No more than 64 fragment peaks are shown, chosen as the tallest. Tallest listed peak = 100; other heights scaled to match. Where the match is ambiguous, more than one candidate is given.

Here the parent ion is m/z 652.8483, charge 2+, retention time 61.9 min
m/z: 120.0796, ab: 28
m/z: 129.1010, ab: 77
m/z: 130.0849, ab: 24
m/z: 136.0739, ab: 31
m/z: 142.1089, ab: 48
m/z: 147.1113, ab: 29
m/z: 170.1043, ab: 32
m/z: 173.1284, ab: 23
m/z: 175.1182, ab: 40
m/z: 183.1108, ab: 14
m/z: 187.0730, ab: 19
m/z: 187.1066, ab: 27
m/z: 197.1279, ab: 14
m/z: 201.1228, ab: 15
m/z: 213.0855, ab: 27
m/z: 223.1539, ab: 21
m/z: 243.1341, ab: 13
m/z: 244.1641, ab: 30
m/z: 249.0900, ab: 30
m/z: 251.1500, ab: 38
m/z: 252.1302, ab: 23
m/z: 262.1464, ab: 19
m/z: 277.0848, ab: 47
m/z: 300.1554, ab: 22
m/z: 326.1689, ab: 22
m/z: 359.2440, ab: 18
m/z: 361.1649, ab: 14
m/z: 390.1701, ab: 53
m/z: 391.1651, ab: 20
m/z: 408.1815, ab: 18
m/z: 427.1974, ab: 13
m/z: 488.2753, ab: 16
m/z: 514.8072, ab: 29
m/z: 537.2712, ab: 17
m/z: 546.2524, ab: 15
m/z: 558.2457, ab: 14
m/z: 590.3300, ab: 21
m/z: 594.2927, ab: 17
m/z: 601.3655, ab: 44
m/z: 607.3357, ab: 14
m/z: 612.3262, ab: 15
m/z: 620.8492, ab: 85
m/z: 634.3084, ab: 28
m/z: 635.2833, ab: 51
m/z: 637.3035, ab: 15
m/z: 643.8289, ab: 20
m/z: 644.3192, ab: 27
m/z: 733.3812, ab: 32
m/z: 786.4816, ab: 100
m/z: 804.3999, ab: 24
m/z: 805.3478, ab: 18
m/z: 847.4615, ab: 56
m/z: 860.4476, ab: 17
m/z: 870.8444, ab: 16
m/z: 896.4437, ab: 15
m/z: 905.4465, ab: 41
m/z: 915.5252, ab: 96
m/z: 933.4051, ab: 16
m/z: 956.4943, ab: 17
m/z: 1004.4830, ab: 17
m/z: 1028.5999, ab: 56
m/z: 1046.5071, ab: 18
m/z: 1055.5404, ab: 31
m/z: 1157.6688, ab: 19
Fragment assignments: 175.1182 -> y1, 359.2440 -> y3, 488.2753 -> y4, 601.3655 -> y5, 786.4816 -> y7, 915.5252 -> y8, 1028.5999 -> y9, 514.8072 -> y9 2+, 277.0848 -> b2, 390.1701 -> b3, 213.0855 -> b2-CH4SO, 326.1689 -> b3-CH4SO, 249.0900 -> a2, 620.8492 -> p-CH4SO 2+, 300.1554 -> internal-LEG
Best candidate: M[+15.9949]ELEGKLEALR
Posterior probability: 99%
Other candidates: none found
Error: +1.1 ppm; Matched intensity: 37%; Bond coverage: 7 of 10; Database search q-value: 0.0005; Observed mass: 1303.682 Da; Stretches of unproven order: M1-E2, G5-K6, A9-L10

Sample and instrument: Taxonomy: Homo sapiens. Sample conditions: strain: Caco2; material: cell lysate immunoprecipitate. The sample was digested using trypsin. Instrument: Q Exactive HF; fragmentation: HCD.